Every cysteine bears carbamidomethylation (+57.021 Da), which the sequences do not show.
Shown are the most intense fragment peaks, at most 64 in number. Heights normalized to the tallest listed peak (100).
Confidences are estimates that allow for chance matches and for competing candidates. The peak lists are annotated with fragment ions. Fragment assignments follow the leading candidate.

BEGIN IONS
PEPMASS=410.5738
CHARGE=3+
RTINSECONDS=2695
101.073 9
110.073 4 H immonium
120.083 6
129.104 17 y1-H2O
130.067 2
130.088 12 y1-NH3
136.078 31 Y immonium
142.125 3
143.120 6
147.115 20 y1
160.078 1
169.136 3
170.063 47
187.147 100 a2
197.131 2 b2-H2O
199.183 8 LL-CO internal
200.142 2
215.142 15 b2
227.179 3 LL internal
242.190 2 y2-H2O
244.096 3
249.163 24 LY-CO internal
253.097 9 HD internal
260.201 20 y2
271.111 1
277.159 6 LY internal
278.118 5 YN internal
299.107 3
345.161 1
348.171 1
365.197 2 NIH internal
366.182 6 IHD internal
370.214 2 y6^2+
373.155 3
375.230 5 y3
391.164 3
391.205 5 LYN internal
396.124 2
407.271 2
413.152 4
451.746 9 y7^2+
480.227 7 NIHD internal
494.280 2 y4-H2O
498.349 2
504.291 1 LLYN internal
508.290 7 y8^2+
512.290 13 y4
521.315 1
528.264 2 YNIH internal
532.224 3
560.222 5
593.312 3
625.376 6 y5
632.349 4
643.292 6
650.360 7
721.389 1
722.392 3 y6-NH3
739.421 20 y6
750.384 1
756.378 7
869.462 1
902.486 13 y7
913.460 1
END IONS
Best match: TLLYNIHDLK
Chance of being right: 99%
Other possibilities: n/a
Chemical formula: C57H92N14O16
Calculated monoisotopic mass: 1228.6816 Da
Protein: Glycerol kinase (glpK, A0A1D2L4W1)
Organism: Brochothrix thermosphacta

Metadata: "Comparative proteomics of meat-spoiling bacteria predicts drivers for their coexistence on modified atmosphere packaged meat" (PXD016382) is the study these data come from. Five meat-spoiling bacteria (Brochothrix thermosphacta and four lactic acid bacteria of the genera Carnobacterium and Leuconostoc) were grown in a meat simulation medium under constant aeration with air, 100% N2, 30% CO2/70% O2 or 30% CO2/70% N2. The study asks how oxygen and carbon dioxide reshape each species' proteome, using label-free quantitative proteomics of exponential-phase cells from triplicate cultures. Experimental condition: material: bacterial cells; medium: meat simulation medium; time: exponential growth phase. Protease used: trypsin. Instrument used: Q Exactive HF-X. Fragmentation used: HCD.